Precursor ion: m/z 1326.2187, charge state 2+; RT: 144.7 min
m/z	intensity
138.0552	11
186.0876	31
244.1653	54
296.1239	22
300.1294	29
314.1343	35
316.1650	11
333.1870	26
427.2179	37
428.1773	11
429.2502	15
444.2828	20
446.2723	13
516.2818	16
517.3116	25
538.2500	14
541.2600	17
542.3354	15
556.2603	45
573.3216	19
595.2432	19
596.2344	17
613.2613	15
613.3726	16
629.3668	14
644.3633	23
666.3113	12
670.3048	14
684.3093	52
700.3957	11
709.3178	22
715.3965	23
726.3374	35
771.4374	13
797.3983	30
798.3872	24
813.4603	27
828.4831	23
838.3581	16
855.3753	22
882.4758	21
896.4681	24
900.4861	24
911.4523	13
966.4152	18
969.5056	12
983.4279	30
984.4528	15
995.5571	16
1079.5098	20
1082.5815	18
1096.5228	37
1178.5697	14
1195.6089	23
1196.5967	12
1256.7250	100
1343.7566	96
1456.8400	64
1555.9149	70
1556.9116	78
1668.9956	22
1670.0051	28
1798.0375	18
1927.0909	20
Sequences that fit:
- NANPSELEQIVLSPAFILAAESLPK [0.99]
Molecular formula: C120H195N29O38 | Bond coverage: 16 of 24 | Protein's organism: Mus musculus | Residues the ladder does not order: N1-A2, P4-E6, P14-I17, S22-L23, P24-K25
Assigned peaks:
138.0552	11	none
186.0876	31	b2
244.1653	54	y2
296.1239	22	int(PSE-H2O)
300.1294	29	b3
314.1343	35	int(PSE)
316.1650	11	int(PAF)
333.1870	26	none
427.2179	37	int(PSEL)
428.1773	11	int(NPSE)
429.2502	15	int(PAFI)
444.2828	20	y4
446.2723	13	none
516.2818	16	none
517.3116	25	none
538.2500	14	none
541.2600	17	none
542.3354	15	int(PAFIL)
556.2603	45	int(PSELE)
573.3216	19	y5
595.2432	19	b6-H2O
596.2344	17	b6-NH3
613.2613	15	b6
613.3726	16	int(PAFILA)
629.3668	14	none
644.3633	23	y6
666.3113	12	none
670.3048	14	none
684.3093	52	none
700.3957	11	none
709.3178	22	b7-NH3
715.3965	23	y7
726.3374	35	b7
771.4374	13	none
797.3983	30	none
798.3872	24	none
813.4603	27	none
828.4831	23	y8
838.3581	16	b8-NH3
855.3753	22	b8
882.4758	21	none
896.4681	24	none
900.4861	24	none
911.4523	13	none
966.4152	18	b9-NH3
969.5056	12	none
983.4279	30	b9
984.4528	15	none
995.5571	16	none
1079.5098	20	b10-NH3
1082.5815	18	none
1096.5228	37	b10
1178.5697	14	b11-NH3
1195.6089	23	b11
1196.5967	12	none
1256.7250	100	y12
1343.7566	96	y13
1456.8400	64	y14
1555.9149	70	y15
1556.9116	78	y15 isotope
1668.9956	22	y16
1670.0051	28	y16 isotope
1798.0375	18	none
1927.0909	20	none

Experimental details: The sample was obtained from Mus musculus. Sample conditions: genotype: wild type; material: skeletal muscle; extract: integral membrane fraction (carbonate-extracted); time: adult. The proteins underwent trypsin digestion.